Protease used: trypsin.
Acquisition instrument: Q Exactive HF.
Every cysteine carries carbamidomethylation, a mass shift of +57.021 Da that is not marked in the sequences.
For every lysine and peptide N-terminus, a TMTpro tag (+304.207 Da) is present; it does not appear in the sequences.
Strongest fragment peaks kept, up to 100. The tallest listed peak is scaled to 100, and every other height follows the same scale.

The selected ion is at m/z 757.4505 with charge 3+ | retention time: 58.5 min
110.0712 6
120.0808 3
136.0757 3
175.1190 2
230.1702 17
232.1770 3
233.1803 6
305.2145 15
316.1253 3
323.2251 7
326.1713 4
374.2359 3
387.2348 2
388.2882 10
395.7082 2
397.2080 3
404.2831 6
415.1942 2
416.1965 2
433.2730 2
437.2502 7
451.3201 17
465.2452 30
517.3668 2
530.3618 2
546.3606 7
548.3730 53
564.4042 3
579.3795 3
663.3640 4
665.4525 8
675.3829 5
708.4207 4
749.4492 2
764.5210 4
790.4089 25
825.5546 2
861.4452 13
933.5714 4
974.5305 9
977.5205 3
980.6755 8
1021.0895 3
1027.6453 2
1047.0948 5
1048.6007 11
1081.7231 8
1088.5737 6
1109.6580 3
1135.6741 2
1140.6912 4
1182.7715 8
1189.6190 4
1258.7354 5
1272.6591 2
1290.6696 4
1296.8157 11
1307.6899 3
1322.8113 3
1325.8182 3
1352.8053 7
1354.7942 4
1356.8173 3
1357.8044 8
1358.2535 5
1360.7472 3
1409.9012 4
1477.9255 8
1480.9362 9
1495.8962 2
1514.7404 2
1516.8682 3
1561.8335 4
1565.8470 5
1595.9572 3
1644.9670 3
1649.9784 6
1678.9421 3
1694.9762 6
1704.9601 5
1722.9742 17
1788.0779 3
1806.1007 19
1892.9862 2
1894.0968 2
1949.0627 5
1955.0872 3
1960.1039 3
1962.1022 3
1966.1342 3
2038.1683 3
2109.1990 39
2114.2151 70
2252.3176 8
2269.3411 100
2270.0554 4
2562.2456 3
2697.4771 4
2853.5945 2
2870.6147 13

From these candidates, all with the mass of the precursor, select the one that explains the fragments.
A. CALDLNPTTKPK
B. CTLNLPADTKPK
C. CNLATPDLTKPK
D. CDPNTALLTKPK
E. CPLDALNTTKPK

The answer is CPLDALNTTKPK, option E.

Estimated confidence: near certain
Fragment assignments: 305.2145 whole tag, 326.1713 PLD internal, 397.2080 PLDA internal, 437.2502 a1, 451.3201 y1, 465.2452 b1, 530.3618 y2-H2O, 548.3730 y2, 675.3829 b3, 749.4492 NTTK internal, 790.4089 b4, 861.4452 b5, 974.5305 b6, 980.6755 y3, 1081.7231 y4, 1088.5737 b7, 1135.6741 prec²⁺, 1182.7715 y5, 1189.6190 b8, 1272.6591 b9-H2O, 1290.6696 b9, 1296.8157 y6, 1409.9012 y7, 1480.9362 y8, 1595.9572 y9, 1694.9762 a10, 1704.9601 b10-H2O, 1722.9742 b10, 1788.0779 y11-H2O, 1806.1007 y11